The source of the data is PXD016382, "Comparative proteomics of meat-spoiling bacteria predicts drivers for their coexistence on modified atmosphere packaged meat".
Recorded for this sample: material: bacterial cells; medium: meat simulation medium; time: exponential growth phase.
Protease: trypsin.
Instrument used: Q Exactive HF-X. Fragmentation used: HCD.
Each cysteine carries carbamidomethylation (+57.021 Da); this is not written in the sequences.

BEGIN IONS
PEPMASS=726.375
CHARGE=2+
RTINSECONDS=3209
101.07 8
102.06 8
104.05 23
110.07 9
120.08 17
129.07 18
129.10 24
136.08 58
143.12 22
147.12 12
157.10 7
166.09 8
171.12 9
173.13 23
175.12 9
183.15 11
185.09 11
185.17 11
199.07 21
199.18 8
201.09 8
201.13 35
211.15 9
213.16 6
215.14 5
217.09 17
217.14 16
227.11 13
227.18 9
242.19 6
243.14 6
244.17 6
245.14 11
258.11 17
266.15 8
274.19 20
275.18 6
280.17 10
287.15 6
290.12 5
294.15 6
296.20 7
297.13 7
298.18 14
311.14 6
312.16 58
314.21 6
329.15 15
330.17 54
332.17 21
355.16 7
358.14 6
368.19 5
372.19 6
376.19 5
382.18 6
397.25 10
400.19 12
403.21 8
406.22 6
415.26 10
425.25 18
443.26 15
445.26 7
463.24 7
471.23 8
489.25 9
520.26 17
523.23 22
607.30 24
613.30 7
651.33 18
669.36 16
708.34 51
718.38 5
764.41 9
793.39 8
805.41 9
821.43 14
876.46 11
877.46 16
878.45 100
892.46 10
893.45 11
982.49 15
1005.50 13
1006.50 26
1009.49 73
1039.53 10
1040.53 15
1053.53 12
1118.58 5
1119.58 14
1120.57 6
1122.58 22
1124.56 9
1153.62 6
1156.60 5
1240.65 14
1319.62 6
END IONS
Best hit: ESLLMGITSGGMQK
Probability correct: 99%
PTMs: none
Chemical formula: C60H106N16O21S2
Calculated monoisotopic mass: 1450.7160 Da
Intensity explained: 42%
Backbone bonds with an ion: 12 of 13
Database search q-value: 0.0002
Protein's organism: Brochothrix thermosphacta
Precursor neutral mass: 1450.735 Da
Order taken from the database: E1-S2
Assigned peaks: immonium Q 101.07, a1 102.06, immonium M 104.05, y1-H2O 129.10, y1 147.12, b2-H2O 199.07, b2 217.09, y2 275.18, int SLL-H2O 296.20, b3-H2O 312.16, int SLL 314.21, b3 330.17, int MGIT 403.21, y3 406.22, a4 415.26, b4-H2O 425.25, b4 443.26, int SLLM 445.26, y4 463.24, y5 520.26, y6 607.30, b6-H2O 613.30, y7 708.34, y8 821.43, y9 878.45, y10 1009.49, y11 1122.58